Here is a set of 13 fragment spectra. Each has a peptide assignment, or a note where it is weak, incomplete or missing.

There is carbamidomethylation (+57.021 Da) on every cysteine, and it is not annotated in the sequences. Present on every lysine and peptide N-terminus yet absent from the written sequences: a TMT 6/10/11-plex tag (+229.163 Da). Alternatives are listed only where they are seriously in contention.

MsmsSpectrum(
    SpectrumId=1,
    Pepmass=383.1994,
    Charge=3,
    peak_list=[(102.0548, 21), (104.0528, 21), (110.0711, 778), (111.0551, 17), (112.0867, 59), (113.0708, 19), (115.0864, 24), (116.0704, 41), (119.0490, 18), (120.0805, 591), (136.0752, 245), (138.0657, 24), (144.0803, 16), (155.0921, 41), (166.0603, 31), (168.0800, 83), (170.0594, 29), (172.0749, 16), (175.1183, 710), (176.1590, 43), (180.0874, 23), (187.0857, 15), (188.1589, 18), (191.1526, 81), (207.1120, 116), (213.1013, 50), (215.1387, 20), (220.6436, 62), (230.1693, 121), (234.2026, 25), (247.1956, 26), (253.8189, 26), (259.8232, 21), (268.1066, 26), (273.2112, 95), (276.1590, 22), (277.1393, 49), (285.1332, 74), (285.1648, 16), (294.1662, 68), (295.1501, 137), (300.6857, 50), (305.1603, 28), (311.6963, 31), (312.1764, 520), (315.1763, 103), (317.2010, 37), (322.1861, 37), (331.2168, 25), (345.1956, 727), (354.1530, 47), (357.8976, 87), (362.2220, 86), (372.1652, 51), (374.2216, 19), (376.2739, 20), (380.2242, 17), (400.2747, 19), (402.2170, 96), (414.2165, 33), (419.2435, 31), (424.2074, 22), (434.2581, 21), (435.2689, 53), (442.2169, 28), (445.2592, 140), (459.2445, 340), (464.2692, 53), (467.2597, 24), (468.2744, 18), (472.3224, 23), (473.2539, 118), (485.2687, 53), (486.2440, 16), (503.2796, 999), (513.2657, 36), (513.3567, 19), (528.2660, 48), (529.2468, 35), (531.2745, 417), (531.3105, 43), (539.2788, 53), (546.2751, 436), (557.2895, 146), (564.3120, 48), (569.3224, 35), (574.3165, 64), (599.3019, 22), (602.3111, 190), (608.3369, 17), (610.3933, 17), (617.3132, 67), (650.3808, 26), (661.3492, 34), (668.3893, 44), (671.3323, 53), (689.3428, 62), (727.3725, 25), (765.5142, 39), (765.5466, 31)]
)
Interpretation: DWASFHR
Chance of being right: 0.95
Other possibilities: none in contention
Protein: Anoctamin (NEMVEDRAFT_v1g17081, A7TA01)
Residues: 77-83
Matched peaks:
175.1183 y1+
312.1764 y2+
459.2445 y3+
546.2751 y4+
617.3132 y5+
345.1956 b1+
531.2745 b2+
602.3111 b3+
689.3428 b4+
294.1662 y2-H2O+
295.1501 y2-NH3+
442.2169 y3-NH3+
528.2660 y4-H2O+
529.2468 y4-NH3+
599.3019 y5-H2O+
513.2657 b2-H2O+
671.3323 b4-H2O+
317.2010 a1+
503.2796 a2+
574.3165 a3+
661.3492 a4+
285.1332 internal FH
354.1530 internal SFH-H2O
372.1652 internal SFH
110.0711 imm(H)
112.0867 imm(R-NH3)
120.0805 imm(F)
230.1693 tag ion

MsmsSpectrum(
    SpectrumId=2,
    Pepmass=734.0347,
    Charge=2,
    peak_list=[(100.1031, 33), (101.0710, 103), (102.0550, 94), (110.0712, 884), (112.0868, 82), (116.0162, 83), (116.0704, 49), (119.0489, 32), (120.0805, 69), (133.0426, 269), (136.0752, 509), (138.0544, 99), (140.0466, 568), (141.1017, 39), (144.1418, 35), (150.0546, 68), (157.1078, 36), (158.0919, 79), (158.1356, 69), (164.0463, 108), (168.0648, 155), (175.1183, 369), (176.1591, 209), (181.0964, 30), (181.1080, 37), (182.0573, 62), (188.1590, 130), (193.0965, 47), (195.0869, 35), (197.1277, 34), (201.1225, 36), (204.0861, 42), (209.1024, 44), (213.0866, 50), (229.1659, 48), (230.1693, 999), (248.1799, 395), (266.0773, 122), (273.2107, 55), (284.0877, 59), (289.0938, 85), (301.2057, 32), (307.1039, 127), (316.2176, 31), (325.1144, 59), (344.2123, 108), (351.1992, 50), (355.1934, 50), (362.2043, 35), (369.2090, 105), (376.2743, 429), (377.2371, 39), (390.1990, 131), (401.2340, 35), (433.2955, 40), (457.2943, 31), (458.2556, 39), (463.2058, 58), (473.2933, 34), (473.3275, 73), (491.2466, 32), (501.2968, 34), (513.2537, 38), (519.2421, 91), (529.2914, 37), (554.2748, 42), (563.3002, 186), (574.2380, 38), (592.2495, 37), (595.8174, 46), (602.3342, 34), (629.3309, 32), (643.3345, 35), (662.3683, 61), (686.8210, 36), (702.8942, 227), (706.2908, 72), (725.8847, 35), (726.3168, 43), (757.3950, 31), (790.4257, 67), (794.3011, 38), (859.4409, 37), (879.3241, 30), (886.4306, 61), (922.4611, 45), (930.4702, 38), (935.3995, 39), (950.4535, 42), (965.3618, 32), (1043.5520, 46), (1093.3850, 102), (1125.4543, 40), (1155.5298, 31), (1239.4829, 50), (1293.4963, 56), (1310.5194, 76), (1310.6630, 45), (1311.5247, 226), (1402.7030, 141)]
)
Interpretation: none found

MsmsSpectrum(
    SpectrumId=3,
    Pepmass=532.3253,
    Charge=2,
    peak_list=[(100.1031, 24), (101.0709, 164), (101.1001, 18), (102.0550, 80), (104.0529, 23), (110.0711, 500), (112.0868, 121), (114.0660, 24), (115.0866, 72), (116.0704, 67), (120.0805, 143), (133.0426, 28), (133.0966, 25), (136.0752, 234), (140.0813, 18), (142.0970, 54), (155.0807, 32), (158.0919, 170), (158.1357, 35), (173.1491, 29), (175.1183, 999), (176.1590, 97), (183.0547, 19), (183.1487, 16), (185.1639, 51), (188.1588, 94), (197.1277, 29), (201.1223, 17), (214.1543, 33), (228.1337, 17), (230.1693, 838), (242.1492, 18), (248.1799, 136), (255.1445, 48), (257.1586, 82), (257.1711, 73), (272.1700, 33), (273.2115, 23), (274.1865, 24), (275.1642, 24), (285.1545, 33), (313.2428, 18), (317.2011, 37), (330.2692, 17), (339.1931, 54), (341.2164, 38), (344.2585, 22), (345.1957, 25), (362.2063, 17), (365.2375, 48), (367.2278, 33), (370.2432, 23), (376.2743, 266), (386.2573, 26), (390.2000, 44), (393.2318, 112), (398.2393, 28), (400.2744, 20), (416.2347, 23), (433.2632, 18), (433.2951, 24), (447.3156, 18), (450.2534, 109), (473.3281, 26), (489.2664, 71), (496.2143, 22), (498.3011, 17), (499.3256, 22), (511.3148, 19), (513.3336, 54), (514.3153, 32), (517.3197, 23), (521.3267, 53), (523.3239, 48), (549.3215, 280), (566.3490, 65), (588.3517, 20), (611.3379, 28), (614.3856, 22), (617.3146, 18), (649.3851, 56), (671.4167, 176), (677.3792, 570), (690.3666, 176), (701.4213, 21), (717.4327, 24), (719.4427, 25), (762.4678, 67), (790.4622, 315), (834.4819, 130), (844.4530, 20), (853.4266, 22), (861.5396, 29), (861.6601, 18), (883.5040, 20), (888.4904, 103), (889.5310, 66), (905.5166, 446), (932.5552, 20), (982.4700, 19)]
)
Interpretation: YGVQLVR
Chance of being right: 0.85
Other possibilities: none of these [0.15]
Protein: Biogenesis of lysosome-related organelles complex 1 subunit 5 (bloc1s5, A7SPE8)
Residues: 141-147
Matched peaks:
175.1183 y1+
274.1865 y2+
671.4167 y6+
393.2318 b1+
450.2534 b2+
549.3215 b3+
677.3792 b4+
790.4622 b5+
889.5310 b6+
158.0919 y1-NH3+
257.1586 y2-NH3+
370.2432 y3-NH3+
498.3011 y4-NH3+
365.2375 a1+
521.3267 a3+
649.3851 a4+
762.4678 a5+
861.5396 a6+
523.3239 parent-H2O++
285.1545 internal GVQ
341.2164 internal VQL
398.2393 internal GVQL
101.0709 imm(Q)
112.0868 imm(R-NH3)
136.0752 imm(Y)
230.1693 tag ion

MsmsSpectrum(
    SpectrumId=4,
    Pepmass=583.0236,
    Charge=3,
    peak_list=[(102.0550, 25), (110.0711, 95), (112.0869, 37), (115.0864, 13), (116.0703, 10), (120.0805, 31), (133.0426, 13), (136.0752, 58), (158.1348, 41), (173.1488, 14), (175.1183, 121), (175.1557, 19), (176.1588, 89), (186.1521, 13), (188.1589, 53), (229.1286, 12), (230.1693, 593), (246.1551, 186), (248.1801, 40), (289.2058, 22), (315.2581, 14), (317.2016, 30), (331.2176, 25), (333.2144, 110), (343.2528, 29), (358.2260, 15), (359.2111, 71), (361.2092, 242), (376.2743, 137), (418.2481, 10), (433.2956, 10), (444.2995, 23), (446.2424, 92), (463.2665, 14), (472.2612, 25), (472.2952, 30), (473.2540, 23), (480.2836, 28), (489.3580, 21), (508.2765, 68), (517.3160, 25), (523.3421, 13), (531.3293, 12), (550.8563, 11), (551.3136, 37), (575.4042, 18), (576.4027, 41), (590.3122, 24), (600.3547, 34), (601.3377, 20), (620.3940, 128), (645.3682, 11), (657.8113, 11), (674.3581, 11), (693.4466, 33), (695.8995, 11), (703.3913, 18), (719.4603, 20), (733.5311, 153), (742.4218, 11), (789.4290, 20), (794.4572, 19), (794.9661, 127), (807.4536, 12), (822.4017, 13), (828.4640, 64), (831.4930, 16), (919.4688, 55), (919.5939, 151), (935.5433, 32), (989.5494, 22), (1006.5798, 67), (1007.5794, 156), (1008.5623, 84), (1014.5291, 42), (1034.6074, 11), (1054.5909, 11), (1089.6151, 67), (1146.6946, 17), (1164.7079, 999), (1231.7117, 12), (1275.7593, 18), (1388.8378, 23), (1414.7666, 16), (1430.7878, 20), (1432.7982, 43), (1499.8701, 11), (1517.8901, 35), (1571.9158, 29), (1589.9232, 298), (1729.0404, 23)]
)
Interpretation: EIQLDADKK
Chance of being right: 0.90
Other possibilities: none in contention
Protein: Uncharacterized protein (NEMVEDRAFT_v1g246508, A7SP49)
Residues: 88-96
Matched peaks:
376.2743 y1+
733.5311 y2+
919.5939 y4+
1275.7593 y7+
1388.8378 y8+
359.2111 b1+
472.2952 b2+
600.3547 b3+
828.4640 b5+
1014.5291 b7+
331.2176 a1+
444.2995 a2+
102.0550 imm(E)
230.1693 tag ion

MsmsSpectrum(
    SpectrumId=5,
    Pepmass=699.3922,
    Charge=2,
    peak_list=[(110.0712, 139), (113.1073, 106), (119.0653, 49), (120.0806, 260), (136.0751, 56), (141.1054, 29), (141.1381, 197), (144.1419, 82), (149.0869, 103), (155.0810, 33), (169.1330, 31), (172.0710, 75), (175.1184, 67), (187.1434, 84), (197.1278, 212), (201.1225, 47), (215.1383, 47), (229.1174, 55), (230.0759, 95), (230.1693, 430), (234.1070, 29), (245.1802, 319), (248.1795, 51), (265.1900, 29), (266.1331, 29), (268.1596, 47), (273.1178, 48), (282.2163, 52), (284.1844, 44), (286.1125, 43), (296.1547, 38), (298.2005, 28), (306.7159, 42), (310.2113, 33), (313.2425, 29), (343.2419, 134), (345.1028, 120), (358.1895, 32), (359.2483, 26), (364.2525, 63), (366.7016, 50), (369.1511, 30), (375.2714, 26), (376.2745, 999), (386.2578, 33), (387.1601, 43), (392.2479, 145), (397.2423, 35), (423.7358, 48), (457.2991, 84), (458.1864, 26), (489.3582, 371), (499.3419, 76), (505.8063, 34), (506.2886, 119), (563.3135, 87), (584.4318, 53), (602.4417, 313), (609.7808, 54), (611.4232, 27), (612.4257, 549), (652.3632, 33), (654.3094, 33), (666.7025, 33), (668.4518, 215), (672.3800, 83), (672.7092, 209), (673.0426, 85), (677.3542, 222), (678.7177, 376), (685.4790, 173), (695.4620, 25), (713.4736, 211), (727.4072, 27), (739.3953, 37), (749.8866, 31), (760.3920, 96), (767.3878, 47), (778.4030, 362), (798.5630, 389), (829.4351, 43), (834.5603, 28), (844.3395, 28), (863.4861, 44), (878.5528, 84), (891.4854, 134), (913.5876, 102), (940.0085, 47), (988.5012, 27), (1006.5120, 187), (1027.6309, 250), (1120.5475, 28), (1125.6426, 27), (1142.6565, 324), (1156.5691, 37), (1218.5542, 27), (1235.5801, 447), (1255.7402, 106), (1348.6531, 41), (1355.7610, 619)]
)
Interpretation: no confident match

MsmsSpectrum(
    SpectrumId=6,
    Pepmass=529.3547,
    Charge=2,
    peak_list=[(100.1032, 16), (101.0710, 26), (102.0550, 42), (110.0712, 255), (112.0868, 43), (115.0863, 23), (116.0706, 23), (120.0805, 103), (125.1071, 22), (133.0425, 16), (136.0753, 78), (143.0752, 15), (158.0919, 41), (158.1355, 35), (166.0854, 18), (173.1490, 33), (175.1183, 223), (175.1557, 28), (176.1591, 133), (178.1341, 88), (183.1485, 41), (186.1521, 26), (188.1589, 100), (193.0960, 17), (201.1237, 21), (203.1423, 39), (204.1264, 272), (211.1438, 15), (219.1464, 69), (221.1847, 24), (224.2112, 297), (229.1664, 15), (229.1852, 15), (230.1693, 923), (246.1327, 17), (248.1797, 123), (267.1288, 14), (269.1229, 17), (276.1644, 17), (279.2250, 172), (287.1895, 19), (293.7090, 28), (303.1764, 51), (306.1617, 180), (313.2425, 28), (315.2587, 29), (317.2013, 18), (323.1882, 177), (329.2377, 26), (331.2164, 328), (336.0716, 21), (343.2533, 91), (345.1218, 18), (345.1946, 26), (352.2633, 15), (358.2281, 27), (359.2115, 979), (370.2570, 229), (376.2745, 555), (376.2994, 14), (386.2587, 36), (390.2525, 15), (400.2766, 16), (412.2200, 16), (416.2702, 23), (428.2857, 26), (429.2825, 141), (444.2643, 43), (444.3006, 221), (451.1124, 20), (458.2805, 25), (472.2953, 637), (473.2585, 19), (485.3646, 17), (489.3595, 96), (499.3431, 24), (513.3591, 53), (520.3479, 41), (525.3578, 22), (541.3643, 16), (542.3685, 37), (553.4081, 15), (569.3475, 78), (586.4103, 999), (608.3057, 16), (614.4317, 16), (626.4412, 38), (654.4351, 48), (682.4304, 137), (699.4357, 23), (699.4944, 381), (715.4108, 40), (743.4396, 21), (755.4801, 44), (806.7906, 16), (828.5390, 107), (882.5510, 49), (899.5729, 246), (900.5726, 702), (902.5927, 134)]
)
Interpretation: unidentified

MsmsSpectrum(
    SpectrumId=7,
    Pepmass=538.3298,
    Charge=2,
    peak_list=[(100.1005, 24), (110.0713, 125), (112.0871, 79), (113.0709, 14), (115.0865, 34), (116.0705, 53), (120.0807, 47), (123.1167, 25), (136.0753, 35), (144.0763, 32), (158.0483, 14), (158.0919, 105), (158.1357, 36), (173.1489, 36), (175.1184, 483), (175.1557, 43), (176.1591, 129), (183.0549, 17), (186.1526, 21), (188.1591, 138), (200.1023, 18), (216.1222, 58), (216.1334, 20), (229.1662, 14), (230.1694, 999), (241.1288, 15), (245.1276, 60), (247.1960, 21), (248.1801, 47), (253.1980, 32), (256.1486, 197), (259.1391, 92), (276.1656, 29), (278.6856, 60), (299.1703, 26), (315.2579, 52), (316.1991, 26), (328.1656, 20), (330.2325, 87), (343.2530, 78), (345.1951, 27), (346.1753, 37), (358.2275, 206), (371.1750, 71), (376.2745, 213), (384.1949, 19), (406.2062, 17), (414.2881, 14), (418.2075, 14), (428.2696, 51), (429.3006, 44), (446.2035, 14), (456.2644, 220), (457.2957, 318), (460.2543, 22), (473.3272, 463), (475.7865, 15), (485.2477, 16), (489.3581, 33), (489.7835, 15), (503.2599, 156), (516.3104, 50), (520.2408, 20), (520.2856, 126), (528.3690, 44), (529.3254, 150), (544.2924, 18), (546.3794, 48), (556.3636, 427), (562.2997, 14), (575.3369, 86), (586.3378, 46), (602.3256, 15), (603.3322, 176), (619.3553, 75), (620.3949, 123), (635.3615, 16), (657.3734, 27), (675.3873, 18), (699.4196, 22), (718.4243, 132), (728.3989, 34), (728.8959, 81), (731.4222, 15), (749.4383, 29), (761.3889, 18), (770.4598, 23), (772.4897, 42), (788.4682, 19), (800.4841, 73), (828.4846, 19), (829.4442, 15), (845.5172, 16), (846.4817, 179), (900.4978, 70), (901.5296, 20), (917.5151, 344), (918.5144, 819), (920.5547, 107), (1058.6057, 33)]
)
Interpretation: QVVPFTR
Chance of being right: 0.65
Other possibilities: none of these [0.35]
Matched peaks:
175.1184 y1+
276.1656 y2+
520.2856 y4+
619.3553 y5+
718.4243 y6+
358.2275 b1+
457.2957 b2+
556.3636 b3+
800.4841 b5+
901.5296 b6+
158.0919 y1-NH3+
259.1391 y2-NH3+
406.2062 y3-NH3+
503.2599 y4-NH3+
602.3256 y5-NH3+
330.2325 a1+
429.3006 a2+
528.3690 a3+
772.4897 a5+
328.1656 internal PFT-H2O
346.1753 internal PFT
112.0871 imm(R-NH3)
120.0807 imm(F)
230.1694 tag ion

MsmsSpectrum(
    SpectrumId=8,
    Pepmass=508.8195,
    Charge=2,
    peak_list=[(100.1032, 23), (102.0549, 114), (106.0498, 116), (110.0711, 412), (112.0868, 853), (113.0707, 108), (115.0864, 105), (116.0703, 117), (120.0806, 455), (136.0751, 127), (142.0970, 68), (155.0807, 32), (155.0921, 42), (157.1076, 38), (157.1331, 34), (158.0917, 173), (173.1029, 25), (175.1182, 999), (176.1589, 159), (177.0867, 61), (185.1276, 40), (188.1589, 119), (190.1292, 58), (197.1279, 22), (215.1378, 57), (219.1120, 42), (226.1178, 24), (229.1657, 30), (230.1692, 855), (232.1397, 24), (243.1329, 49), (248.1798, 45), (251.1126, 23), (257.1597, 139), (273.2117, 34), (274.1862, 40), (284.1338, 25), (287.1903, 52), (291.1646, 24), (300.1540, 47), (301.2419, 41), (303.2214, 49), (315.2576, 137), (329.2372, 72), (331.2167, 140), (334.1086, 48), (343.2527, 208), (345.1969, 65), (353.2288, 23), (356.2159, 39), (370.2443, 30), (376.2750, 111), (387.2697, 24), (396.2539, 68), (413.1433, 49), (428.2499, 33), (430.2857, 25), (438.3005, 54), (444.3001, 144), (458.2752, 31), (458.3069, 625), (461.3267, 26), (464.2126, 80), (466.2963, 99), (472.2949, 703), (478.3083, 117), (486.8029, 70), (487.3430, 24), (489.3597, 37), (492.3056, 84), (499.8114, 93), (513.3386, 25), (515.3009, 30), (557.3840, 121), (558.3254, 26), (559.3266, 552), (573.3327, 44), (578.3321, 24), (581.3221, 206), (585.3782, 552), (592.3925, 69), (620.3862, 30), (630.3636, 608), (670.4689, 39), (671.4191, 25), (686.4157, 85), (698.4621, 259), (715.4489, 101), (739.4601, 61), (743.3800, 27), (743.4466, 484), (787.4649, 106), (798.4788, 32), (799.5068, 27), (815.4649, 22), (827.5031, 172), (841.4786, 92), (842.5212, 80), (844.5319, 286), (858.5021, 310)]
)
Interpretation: TIDALVR
Chance of being right: 0.90
Other possibilities: none in contention
Protein: Dynein heavy chain 5, axonemal (NEMVEDRAFT_v1g165696, A7S2L5)
Residues: 936-942
Matched peaks:
175.1182 y1+
274.1862 y2+
387.2697 y3+
458.3069 y4+
573.3327 y5+
686.4157 y6+
331.2167 b1+
444.3001 b2+
559.3266 b3+
630.3636 b4+
743.4466 b5+
842.5212 b6+
157.1076 y1-H2O+
158.0917 y1-NH3+
257.1597 y2-NH3+
370.2443 y3-NH3+
303.2214 a1+
715.4489 a5+
499.8114 parent-H2O++
300.1540 internal IDA
112.0868 imm(R-NH3)
230.1692 tag ion

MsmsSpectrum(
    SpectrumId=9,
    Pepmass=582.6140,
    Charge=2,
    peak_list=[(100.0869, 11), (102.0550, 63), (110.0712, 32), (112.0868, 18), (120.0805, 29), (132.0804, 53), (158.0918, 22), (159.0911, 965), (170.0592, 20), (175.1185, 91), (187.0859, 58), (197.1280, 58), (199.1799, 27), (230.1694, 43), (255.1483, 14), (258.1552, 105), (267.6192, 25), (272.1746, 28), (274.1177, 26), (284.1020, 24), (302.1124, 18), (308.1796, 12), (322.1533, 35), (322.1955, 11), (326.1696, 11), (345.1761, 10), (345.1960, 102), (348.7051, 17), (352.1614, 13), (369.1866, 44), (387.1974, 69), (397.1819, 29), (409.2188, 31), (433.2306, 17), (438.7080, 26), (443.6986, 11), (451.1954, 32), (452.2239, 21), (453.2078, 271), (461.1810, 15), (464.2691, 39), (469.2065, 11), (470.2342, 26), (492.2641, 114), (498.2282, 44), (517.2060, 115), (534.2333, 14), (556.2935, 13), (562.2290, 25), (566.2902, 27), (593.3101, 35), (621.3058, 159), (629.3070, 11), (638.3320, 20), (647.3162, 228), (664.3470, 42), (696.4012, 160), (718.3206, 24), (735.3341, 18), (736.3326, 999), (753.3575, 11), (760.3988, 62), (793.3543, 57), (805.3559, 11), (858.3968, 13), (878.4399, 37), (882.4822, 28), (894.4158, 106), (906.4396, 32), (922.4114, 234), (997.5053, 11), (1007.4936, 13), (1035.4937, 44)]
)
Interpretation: not identified

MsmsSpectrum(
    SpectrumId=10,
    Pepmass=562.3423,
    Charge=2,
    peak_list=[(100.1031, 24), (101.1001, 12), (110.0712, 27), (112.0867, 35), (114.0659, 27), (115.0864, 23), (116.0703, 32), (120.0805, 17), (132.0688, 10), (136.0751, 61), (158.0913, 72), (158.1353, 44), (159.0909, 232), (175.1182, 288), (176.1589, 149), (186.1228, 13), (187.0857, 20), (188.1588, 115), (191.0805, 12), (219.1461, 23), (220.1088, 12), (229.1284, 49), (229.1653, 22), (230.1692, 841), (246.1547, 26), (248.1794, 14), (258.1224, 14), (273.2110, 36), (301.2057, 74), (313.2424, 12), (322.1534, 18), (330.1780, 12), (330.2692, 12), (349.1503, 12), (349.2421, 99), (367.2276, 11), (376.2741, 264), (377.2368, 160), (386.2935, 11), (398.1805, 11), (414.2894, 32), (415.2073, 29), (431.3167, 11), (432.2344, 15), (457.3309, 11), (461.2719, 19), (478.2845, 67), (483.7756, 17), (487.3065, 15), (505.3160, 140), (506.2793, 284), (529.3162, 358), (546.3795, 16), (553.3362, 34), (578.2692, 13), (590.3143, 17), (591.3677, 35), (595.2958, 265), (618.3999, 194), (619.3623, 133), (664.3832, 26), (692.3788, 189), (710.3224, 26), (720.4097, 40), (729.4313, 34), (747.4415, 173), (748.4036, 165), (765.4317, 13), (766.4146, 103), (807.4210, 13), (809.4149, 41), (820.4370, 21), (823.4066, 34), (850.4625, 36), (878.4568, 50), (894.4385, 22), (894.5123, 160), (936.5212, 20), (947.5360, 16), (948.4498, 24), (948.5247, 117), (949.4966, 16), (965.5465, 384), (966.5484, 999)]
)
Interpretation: none found

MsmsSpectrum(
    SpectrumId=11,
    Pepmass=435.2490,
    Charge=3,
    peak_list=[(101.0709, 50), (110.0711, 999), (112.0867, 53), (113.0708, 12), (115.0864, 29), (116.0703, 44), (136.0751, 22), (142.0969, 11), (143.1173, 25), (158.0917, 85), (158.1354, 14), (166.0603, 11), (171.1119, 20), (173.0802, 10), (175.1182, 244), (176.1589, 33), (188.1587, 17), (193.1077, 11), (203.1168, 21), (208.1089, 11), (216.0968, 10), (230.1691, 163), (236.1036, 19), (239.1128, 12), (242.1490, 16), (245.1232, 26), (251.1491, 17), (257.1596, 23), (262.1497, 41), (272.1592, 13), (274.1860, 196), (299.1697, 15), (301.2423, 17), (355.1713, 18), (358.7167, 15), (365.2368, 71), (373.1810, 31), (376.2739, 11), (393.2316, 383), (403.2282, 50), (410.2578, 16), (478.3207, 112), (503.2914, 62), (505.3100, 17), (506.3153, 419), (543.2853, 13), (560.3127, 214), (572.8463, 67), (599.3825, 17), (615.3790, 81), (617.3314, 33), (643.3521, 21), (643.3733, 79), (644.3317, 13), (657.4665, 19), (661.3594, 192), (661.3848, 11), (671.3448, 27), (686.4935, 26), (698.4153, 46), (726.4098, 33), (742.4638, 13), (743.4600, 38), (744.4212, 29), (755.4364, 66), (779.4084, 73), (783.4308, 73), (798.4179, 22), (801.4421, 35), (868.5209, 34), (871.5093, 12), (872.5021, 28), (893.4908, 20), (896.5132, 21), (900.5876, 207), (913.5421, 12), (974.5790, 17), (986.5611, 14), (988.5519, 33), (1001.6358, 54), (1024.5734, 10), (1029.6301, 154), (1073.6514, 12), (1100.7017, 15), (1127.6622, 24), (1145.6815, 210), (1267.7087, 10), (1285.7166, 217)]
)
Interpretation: YIHTGLQSR
Chance of being right: 0.98
Other possibilities: none in contention
Protein: Ubiquitin carboxyl-terminal hydrolase (NEMVEDRAFT_v1g189407, A7SFZ8)
Residues: 278-286
Matched peaks:
175.1182 y1+
262.1497 y2+
503.2914 y4+
560.3127 y5+
661.3594 y6+
798.4179 y7+
393.2316 b1+
506.3153 b2+
643.3733 b3+
744.4212 b4+
801.4421 b5+
158.0917 y1-NH3+
245.1232 y2-NH3+
373.1810 y3-NH3+
543.2853 y5-NH3+
643.3521 y6-H2O+
644.3317 y6-NH3+
893.4908 y8-H2O+
726.4098 b4-H2O+
783.4308 b5-H2O+
896.5132 b6-H2O+
1024.5734 b7-H2O+
365.2368 a1+
478.3207 a2+
615.3790 a3+
143.1173 internal GL-CO
171.1119 internal GL
216.0968 internal QS
239.1128 internal HT
242.1490 internal LQ
251.1491 internal IH
272.1592 internal TGL
299.1697 internal GLQ
101.0709 imm(Q)
110.0711 imm(H)
112.0867 imm(R-NH3)
136.0751 imm(Y)
230.1691 tag ion

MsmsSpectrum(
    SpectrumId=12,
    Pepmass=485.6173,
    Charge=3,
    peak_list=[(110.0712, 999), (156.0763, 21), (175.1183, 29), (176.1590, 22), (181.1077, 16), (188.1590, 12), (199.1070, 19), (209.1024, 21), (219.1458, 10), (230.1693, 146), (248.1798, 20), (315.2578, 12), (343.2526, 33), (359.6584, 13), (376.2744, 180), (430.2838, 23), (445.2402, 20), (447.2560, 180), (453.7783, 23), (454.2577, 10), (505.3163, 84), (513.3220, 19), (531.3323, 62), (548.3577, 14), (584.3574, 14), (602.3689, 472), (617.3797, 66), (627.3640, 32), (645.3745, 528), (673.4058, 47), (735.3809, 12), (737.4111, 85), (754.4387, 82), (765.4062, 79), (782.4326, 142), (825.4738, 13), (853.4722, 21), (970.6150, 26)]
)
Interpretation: LSTNHAPEK
Chance of being right: 0.99
Other possibilities: none in contention
Protein: Rho guanine nucleotide exchange factor 7 (NEMVEDRAFT_v1g245940, A7SKW6)
Residues: 635-643
Matched peaks:
376.2744 y1+
505.3163 y2+
602.3689 y3+
673.4058 y4+
343.2526 b1+
430.2838 b2+
531.3323 b3+
645.3745 b4+
782.4326 b5+
853.4722 b6+
584.3574 y3-H2O+
513.3220 b3-H2O+
627.3640 b4-H2O+
765.4062 b5-NH3+
315.2578 a1+
617.3797 a4+
754.4387 a5+
825.4738 a6+
181.1077 internal HA-CO
209.1024 internal HA
110.0712 imm(H)
230.1693 tag ion

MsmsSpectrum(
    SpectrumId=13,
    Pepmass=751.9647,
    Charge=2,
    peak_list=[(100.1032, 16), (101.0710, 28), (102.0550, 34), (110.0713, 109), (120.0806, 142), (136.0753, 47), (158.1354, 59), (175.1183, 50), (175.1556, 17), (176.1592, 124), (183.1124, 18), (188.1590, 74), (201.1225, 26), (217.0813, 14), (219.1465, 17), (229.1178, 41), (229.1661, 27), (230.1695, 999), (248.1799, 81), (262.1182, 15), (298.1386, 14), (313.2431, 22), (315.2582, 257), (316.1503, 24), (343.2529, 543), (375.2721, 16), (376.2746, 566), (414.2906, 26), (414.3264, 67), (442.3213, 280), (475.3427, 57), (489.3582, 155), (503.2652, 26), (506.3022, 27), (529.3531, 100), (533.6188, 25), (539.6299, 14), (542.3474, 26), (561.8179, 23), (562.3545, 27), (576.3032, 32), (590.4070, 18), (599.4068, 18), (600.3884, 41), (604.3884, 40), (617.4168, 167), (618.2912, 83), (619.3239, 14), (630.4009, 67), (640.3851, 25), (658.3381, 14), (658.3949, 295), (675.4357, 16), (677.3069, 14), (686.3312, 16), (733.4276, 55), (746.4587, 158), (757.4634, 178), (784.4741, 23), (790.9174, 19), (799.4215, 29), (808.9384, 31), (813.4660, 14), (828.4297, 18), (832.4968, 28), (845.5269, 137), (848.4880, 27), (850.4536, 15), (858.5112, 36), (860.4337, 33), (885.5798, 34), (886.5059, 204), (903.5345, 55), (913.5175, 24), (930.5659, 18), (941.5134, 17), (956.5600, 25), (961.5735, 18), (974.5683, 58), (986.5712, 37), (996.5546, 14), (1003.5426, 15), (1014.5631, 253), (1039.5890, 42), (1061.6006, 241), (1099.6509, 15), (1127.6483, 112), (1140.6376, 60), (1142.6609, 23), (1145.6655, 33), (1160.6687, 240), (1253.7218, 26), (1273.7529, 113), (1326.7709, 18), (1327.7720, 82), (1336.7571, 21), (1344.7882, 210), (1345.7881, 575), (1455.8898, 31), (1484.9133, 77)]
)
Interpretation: IAQIEETLK
Chance of being right: 0.95
Other possibilities: none in contention
Protein: RING-type domain-containing protein (NEMVEDRAFT_v1g242646, A7S3R4)
Residues: 179-187
Matched peaks:
376.2746 y1+
489.3582 y2+
590.4070 y3+
848.4880 y5+
961.5735 y6+
1160.6687 y8+
343.2529 b1+
414.2906 b2+
542.3474 b3+
784.4741 b5+
913.5175 b6+
1014.5631 b7+
1127.6483 b8+
1142.6609 y8-H2O+
996.5546 b7-H2O+
315.2582 a1+
986.5712 a7+
1099.6509 a8+
101.0710 imm(Q)
102.0550 imm(E)
230.1695 tag ion

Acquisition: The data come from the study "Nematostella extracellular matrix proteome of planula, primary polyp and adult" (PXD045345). This sample is of Nematostella vectensis origin. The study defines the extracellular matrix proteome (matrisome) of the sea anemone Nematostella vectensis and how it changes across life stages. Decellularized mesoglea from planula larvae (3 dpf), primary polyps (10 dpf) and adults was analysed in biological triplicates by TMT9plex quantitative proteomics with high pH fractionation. The proteins had been digested by trypsin. The mass spectrometer used for acquisition was Q Exactive.